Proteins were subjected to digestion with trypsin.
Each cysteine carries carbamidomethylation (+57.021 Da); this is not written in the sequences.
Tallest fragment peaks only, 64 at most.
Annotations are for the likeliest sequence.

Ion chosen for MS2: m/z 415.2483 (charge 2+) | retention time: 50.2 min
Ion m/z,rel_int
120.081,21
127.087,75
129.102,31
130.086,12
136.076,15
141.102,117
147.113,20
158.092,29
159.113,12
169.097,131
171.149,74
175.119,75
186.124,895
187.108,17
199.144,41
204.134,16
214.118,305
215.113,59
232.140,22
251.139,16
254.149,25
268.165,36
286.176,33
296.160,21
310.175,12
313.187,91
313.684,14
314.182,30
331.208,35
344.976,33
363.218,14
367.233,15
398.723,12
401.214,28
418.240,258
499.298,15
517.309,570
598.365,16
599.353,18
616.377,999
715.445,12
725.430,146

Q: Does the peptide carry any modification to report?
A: None to report.

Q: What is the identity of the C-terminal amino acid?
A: Arginine, written R.

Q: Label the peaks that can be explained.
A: y(1)+ +R = 175.119; y(2)+ +G = 232.140; y(3)+ +V = 331.208; y(4)+ +S = 418.240; y(5)+ +V = 517.309; y(6)+ +V = 616.377; y(7)+ +V = 715.445; b(2)+ +NV = 214.118; b(3)+ +V = 313.187; y(1)-NH3+ = 158.092; y(2)-NH3+ = 215.113; y(3)-NH3+ = 314.182; y(4)-NH3+ = 401.214; y(5)-H2O+ = 499.298; y(6)-NH3+ = 599.353; b(3)-NH3+ = 296.160; a(2)+ = 186.124; internal VS-CO = 159.113; internal VS-H2O = 169.097; internal VV-CO = 171.149; internal VS = 187.108; internal VV = 199.144; internal VVS-H2O = 268.165; internal VVS = 286.176

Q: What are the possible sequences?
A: NVVVSVGR
Conf.: 99%